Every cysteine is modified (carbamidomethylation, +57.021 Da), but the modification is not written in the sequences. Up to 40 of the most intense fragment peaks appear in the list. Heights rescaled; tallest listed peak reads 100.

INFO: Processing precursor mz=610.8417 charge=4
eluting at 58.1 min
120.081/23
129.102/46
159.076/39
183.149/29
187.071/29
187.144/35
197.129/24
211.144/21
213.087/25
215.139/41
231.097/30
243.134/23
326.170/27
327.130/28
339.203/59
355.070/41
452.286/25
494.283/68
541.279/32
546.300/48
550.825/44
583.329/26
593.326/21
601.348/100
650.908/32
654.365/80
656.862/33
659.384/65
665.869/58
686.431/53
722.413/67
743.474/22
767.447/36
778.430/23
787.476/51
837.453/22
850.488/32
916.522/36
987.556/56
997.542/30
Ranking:
1. LPLQMALTELETLAEKLNERK (0.98)
PTMs: none | Formula: C107H186N28O34S | Precursor mass error: -1.2 ppm | Intensity explained: 79% | Residues the ladder does not order: L1-P2, L3-Q4, T8-E9, N18-K21
Peak assignments: 129.10: y(1)-H2O, 183.15: a(2), 187.14: internal LT-CO, 197.13: internal LT-H2O, 211.14: b(2), 213.09: internal TE-H2O, 215.14: internal LT, 231.10: internal TE, 243.13: internal EL, 339.20: internal PLQ, 452.29: b(4), 494.28: y(8)(2+), 541.28: internal PLQMA, 546.30: y(4), 550.83: y(9)(2+), 583.33: b(5), 601.35: y(10)(2+), 654.37: b(6), 656.86: y(11)-H2O(2+), 659.38: y(5), 665.87: y(11)(2+), 722.41: y(12)(2+), 767.45: b(7), 787.48: y(6), 837.45: y(14)(2+), 850.49: b(8)-H2O, 916.52: y(7), 987.56: y(8), 997.54: b(9)

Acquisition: The material is from Homo sapiens. Digestion was done with trypsin. Fragmentation was carried out by HCD.